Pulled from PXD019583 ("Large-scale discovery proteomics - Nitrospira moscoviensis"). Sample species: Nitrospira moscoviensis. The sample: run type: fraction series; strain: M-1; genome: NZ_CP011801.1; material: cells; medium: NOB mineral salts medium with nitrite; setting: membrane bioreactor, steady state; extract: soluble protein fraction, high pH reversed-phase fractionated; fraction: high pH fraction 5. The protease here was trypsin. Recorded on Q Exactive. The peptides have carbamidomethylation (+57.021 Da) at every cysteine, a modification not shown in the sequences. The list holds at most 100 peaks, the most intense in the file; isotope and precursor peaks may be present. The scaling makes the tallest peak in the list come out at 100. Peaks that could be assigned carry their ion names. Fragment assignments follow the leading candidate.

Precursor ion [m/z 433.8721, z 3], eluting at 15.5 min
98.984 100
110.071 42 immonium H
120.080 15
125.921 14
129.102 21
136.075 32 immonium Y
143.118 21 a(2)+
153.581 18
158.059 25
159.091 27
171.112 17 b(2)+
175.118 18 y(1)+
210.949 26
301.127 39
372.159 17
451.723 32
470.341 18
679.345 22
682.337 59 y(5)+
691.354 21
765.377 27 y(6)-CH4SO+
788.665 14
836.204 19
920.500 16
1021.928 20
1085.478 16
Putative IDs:
- VAYHM(+15.99)PCHLR, probability 90%
Formula: C56H86N18O14S2; Monoisotopic mass: 1298.6012 Da; Precursor error: -5.2 ppm; Source protein: Putative Fe-S oxidoreductase (NITMOv2_4340, A0A0K2GIF4); Residues: 314-323; Organism: Nitrospira moscoviensis